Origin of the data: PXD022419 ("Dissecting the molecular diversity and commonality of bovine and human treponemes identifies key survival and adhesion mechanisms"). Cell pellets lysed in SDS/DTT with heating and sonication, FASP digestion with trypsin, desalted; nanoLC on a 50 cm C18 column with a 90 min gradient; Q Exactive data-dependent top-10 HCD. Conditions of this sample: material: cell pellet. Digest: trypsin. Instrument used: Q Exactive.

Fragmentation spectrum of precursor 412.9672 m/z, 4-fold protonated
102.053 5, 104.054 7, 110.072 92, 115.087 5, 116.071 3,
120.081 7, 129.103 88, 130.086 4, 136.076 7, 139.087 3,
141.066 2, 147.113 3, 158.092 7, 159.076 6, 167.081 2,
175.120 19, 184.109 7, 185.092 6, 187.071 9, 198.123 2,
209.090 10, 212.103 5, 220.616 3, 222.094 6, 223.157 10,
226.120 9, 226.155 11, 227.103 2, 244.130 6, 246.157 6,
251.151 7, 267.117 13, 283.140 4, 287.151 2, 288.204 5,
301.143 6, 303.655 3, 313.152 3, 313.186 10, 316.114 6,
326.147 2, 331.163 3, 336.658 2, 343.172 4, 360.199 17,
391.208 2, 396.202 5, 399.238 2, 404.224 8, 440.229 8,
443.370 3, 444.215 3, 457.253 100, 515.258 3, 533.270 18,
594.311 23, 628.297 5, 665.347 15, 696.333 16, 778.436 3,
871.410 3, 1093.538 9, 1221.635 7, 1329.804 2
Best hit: DKSPKGEEIAHPNAR - probable
Elemental formula: C69H113N23O24
Precursor mass error: +4.1 ppm
Bonds covered: 11 of 14
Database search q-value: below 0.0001
From protein: Phosphoenolpyruvate carboxykinase [GTP] (pckG, A0A0B7H049)
Residues: 373-387
Precursor neutral mass: 1647.840 Da
Order taken from the database: D1-K2, G6-E8
Peak assignments: Imm-H (110.072), y1-NH3 (158.092), internal GE-CO (159.076), internal SP-H2O (167.081), y1 (175.120), internal PN-CO (184.109), internal SP (185.092), internal GE (187.071), internal PN (212.103), y4-NH3++ (220.616), b2-H2O (226.120), internal PK (226.155), b2-NH3 (227.103), b2 (244.130), y2 (246.157), internal PNA (283.140), b3-H2O (313.152), internal KSP (313.186), internal GEE (316.114), b3 (331.163), y3-NH3 (343.172), y3 (360.199), y12+++ (440.229), y4 (457.253), y5 (594.311), y6 (665.347), y7 (778.436), b8 (871.410), y10 (1093.538), y11 (1221.635)